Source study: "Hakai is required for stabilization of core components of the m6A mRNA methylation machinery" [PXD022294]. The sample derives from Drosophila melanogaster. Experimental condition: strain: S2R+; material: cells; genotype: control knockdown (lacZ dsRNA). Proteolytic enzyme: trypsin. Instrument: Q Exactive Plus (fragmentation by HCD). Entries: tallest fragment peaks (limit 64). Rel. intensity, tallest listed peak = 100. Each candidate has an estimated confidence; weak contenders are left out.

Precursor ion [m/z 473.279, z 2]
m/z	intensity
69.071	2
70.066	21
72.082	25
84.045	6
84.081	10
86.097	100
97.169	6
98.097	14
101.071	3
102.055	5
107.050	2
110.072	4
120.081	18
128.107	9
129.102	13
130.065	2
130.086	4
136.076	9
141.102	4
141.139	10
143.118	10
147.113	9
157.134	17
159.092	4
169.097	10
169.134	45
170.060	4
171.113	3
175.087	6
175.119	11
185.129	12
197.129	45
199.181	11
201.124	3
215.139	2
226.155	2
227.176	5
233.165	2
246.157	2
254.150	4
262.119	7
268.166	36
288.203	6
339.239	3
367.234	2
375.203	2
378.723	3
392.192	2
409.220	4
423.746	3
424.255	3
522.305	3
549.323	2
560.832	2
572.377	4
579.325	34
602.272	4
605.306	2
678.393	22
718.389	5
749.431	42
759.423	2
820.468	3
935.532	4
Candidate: [Delta:H(2)C(2)]-VAAVGIFSR, 0.85; else another sequence or form, 0.15
Calculated monoisotopic mass: 944.5444 Da
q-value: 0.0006
Organism: Drosophila melanogaster
Observed mass: 944.543 Da
Residues the ladder does not order: F7-S8
What each peak is: 86.10 = immonium L/I, 197.13 = b2, 169.13 = a2, 749.43 = y7, 268.17 = b3, 579.33 = y5, 72.08 = immonium V, 678.39 = y6, 120.08 = immonium F, 98.10 = a1, 175.12 = y1, 143.12 = int(AV-CO), 409.22 = y3, 171.11 = int(AV), 522.31 = y4, 339.24 = a4, 424.26 = b5, 820.47 = y8, 367.23 = b4, 392.19 = y3-NH3